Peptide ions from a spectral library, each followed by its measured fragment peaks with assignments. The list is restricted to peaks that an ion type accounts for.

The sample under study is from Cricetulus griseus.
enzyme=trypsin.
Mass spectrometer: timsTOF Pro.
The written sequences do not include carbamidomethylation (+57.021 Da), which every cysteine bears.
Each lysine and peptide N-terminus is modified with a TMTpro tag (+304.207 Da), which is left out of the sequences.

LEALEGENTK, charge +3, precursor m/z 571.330
305.215 11 cleaved tag
390.306 11 a1
418.297 11 b1
451.319 19 y1
519.341 10 a2
547.340 33 b2
552.367 9 y2
590.382 14 a3
618.376 100 b3
666.412 13 y3
731.460 31 b4
778.422 6 y4-NH3
860.497 4 b5
Confidence: 0.99